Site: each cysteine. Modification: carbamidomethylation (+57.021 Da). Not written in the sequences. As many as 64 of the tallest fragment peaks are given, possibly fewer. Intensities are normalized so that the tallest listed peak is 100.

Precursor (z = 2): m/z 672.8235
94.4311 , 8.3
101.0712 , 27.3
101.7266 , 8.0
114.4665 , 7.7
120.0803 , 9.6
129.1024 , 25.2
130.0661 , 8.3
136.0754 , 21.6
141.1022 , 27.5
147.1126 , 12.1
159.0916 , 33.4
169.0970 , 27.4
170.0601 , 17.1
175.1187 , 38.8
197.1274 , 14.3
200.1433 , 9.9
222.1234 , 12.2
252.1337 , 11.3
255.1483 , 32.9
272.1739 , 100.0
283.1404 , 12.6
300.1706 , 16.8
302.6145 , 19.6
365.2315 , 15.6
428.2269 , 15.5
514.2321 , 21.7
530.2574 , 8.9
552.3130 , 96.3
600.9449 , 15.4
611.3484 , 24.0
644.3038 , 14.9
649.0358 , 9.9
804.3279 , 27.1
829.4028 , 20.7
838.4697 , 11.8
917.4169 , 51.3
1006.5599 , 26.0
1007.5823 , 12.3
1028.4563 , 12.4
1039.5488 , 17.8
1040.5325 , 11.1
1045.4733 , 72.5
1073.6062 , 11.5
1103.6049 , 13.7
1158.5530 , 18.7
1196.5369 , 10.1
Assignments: 175.1187 = y1 +R; 272.1739 = y2 +P; 530.2574 = y4 +EE; 644.3038 = y5 +N; 804.3279 = y6 +C; 917.4169 = y7 +L; 1045.4733 = y8 +Q; 1158.5530 = y9 +L; 300.1706 = b2 +WL; 428.2269 = b3 +Q; 255.1483 = y2-NH3; 1028.4563 = y8-NH3; 514.2321 = y8-H2O 2+; 101.0712 = Q immonium; 159.0916 = W immonium
Plausible peptides:
- WLQLCNEEPR, probability 0.99
Chemical formula: C58H89N17O18S | Theoretical neutral mass: 1343.6292 Da | Share of listed intensity explained: 47% | Backbone bonds with an ion: 8 of 9 | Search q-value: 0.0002 | Source protein: 2-oxoglutarate dehydrogenase, mitochondrial (ASPBRDRAFT_43970, A0A1L9UH99) | Location: 823-832 | Taxon: Aspergillus brasiliensis | Precursor neutral mass: 1343.632 Da

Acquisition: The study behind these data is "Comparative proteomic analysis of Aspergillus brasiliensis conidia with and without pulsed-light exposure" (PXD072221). The sample analysed here came from Aspergillus brasiliensis CBS 101740. Conditions of this sample: strain: CBS 101740; material: conidia; treatment: pulsed light; dose: 1.24 J/cm2. Proteins were cut into peptides with trypsin. Mass spectrometer used: Q Exactive HF.